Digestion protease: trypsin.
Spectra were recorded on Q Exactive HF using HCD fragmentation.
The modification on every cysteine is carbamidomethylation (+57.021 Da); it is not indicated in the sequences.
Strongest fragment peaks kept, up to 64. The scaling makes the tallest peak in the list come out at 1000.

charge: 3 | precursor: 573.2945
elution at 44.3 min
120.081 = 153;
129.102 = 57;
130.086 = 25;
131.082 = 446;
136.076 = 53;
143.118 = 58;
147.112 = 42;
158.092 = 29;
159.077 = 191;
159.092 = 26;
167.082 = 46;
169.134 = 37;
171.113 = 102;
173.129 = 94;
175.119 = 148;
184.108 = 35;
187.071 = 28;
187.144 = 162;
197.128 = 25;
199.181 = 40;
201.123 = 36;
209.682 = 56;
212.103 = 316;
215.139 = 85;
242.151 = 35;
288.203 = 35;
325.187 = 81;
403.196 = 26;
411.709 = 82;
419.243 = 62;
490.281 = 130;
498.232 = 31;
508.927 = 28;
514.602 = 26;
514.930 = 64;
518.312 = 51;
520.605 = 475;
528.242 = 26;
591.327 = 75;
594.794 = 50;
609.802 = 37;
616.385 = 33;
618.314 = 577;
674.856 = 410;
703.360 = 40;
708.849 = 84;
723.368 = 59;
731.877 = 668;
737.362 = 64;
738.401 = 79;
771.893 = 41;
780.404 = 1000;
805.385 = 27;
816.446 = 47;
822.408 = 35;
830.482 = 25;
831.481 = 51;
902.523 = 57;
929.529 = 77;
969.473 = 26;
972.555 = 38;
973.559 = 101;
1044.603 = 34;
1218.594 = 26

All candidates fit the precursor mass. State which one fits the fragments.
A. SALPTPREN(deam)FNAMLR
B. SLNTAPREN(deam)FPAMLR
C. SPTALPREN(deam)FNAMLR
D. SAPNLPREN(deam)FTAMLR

Candidate D, SAPNLPREN(deam)FTAMLR. Matches among the b and y ions: 7 for A, 5 for B, 5 for C and 11 for D.

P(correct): 95%
Fragment annotation: 175.119 is y1; 288.203 is y2; 419.243 is y3; 490.281 is y4; 591.327 is y5; 738.401 is y6; 618.314 is y10++; 674.856 is y11++; 731.877 is y12++; 780.404 is y13++; 520.605 is y13+++; 159.077 is b2; 158.092 is y1-NH3; 1218.594 is y10-NH3; 609.802 is y10-NH3++; 723.368 is y12-NH3++; 771.893 is y13-NH3++; 131.082 is a2; 184.108 is int PN-CO; 212.103 is int PN; 325.187 is int PNL; 498.232 is int PREN(deam); 120.081 is Imm-F